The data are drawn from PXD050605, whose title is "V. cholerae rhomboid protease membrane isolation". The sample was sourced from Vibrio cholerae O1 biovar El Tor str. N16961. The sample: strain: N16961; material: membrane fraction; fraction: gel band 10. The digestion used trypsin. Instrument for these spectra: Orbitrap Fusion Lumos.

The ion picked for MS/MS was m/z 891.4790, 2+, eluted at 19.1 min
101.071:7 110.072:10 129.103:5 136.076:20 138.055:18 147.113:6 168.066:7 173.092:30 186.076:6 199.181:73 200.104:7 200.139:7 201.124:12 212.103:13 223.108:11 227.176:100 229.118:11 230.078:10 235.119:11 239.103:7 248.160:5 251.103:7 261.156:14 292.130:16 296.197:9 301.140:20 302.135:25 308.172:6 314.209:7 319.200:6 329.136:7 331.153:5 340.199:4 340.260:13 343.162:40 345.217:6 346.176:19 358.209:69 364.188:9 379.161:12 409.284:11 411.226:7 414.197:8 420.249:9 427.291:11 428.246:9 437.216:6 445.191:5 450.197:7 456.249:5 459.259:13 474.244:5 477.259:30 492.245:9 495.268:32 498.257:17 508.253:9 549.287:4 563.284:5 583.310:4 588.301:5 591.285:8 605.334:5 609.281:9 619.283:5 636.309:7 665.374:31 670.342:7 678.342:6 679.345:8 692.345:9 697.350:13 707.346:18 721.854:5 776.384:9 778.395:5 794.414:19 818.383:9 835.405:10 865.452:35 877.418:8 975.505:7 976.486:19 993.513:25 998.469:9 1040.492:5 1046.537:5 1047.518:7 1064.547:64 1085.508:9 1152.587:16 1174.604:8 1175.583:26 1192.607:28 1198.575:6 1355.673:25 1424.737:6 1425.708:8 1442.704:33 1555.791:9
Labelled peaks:
- 147.11: y_1
- 261.16: y_2
- 358.21: y_3
- 495.27: y_4
- 665.37: y_6
- 794.41: y_7
- 865.45: y_8
- 993.51: y_9
- 1064.55: y_10
- 1192.61: y_11
- 1355.67: y_12
- 678.34: y_12++
- 1442.70: y_13
- 721.85: y_13++
- 1555.79: y_14
- 778.40: y_14++
- 227.18: b_2
- 340.26: b_3
- 427.29: b_4
- 1174.60: b_11
- 129.10: y_1-H2O
- 340.20: y_3-H2O
- 477.26: y_4-H2O
- 975.51: y_9-H2O
- 976.49: y_9-NH3
- 1046.54: y_10-H2O
- 1047.52: y_10-NH3
- 1175.58: y_11-NH3
- 588.30: y_11-NH3++
- 409.28: b_4-H2O
- 199.18: a_2
- 200.10: internal QA
- 201.12: internal LS
- 212.10: internal PN
- 223.11: internal SY-CO
- 235.12: internal HP
- 251.10: internal SY
- 292.13: internal YQ
- 296.20: internal LLS-H2O
- 308.17: internal GIH
- 314.21: internal LLS
- 346.18: internal LSY-H2O
- 364.19: internal LSY
- 379.16: internal SYQ
- 437.22: internal EGIH
- 450.20: internal SYQA
- 492.25: internal LSYQ
- 101.07: immonium Q
- 110.07: immonium H
- 136.08: immonium Y
Candidate sequences:
- LLLSYQAQAEGIHPNK | very strong, 99%
Theoretical neutral mass: 1780.9472 Da
Share of listed intensity explained: 65%
Cleavages seen: 14 of 15
From protein: MoxR-related protein (VC_A0175, Q9KMZ1)
Position in protein: 291-306
Measured neutral mass: 1780.943 Da
Order taken from the database: none